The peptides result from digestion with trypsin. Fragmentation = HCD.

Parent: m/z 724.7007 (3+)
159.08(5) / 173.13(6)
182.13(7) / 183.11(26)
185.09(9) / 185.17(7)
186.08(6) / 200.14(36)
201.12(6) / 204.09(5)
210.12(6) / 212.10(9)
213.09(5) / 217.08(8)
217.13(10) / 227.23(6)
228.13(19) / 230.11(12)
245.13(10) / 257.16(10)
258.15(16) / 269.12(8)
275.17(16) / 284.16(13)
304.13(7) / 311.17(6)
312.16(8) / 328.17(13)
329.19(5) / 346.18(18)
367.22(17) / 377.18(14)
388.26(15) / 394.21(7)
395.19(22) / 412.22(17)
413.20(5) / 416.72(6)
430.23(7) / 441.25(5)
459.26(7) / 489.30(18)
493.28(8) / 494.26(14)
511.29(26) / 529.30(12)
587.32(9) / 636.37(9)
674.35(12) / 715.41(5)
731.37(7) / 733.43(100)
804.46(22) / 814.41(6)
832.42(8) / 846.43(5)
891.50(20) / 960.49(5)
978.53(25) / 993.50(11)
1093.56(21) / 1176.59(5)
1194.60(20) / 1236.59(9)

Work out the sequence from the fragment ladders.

The precursor sits at m/z 724.7007 with charge 3+, so the neutral mass is 2171.080 Da.

y ions: C-terminus first, starting mass water plus a proton (19.018):
y2 275.17: +256.15 = a mass that would fit K + Q
y3 388.26: +113.09 = L/I
y4 489.30: +101.04 = T
y5 636.37: +147.07 = F
y6 733.43: +97.06 = P
y7 804.46: +71.03 = A
y8 891.50: +87.04 = S
y9 978.53: +87.03 = S
y10 1093.56: +115.03 = D
y11 1194.60: +101.04 = T
Subtract the last y ion from the whole peptide (MH+): 977.49 = residues left unassigned

b ions: N-terminus first, starting mass one proton (1.007):
b2 228.13: +227.12 = a mass that would fit A + R, or L/I + N, or Q + V
b3 329.19: +101.06 = T
b4 430.23: +101.04 = T
b5 529.30: +99.07 = V

The complement of y 1194.60 lies 449.19 from b 529.30: residues left unassigned

Result: <227.12>TTV<449.19>TDSSAPFTL<256.15>, incomplete where a mass is shown. L is written for L/I.

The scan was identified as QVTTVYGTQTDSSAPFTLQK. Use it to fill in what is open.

227.12 Da is QV, whose residues add up to 227.127.
449.19 Da is YGTQ, whose residues add up to 449.191.
256.15 Da is QK, whose residues add up to 256.154.
Whole peptide: calculated 2171.075 Da, measured 2171.080.

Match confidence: 99%
Assignments:
733.43,y(6)
200.14,a(2)
511.29,b(5)-H2O
183.11,int. VT-H2O
978.53,y(9)
804.46,y(7)
1093.56,y(10)
891.50,y(8)
1194.60,y(11)
228.13,b(2)
346.18,int. PFT
489.30,y(4)
412.22,b(4)-H2O
367.22,y(6) 2+
275.17,y(2)
258.15,y(2)-NH3
388.26,y(3)
328.17,int. PFT-H2O
674.35,b(6)-H2O
529.30,b(5)
230.11,int. TQ
217.13,int. PF-CO
245.13,int. PF
257.16,y(2)-H2O
212.10,int. TQ-H2O
587.32,int. PFTLQ
636.37,y(5)
832.42,b(8)-H2O
312.16,b(3)-NH3
217.08,int. TD
459.26,int. PFTL
731.37,b(7)-H2O
430.23,b(4)
210.12,b(2)-H2O
173.13,int. VT-CO
201.12,int. VT
311.17,b(3)-H2O
715.41,y(6)-H2O
159.08,int. GT
1176.59,y(11)-H2O
329.19,b(3)
960.49,b(9)-H2O